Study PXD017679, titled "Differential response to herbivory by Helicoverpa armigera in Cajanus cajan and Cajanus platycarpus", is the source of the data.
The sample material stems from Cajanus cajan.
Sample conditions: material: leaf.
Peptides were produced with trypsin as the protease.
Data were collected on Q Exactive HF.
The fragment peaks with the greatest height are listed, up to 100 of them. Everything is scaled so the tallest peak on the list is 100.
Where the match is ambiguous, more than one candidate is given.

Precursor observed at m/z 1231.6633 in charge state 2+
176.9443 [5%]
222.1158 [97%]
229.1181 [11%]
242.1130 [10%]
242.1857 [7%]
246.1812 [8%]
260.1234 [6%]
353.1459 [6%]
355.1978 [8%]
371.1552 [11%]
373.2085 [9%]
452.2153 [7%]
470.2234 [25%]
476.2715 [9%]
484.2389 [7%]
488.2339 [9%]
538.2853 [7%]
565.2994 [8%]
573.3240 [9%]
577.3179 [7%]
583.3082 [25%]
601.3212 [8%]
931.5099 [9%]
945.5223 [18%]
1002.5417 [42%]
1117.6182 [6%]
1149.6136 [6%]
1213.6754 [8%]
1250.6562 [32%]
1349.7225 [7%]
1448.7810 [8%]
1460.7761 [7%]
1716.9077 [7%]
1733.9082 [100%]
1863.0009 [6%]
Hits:
* VETGTLKPGMVVTFGPTGLTTEVK	99%
Calculated mass: 2461.3138 Da; Share of listed intensity explained: 69%; Precursor neutral mass: 2461.312 Da; Order taken from the database: V1-E2, T3-T5, P8-M10, P16-L19, T21-E22, V23-K24
Matched peaks:
  1733.9082 y(17)
  1002.5417 y(10)
  1250.6562 y(12)
  583.3082 b(6)-H2O
  470.2234 b(5)-H2O
  945.5223 y(9)
  229.1181 b(2)
  242.1130 internal TGT-H2O
  931.5099 y(18)++
  373.2085 internal TGTL
  573.3240 a(6)
  476.2715 y(4)
  488.2339 b(5)
  1448.7810 y(14)
  246.1812 y(2)
  601.3212 b(6)
  1716.9077 y(17)-NH3
  1460.7761 b(14)
  577.3179 y(5)
  1349.7225 y(13)
  242.1857 internal LK
  1149.6136 y(11)
  1117.6182 y(22)++
  260.1234 internal TGT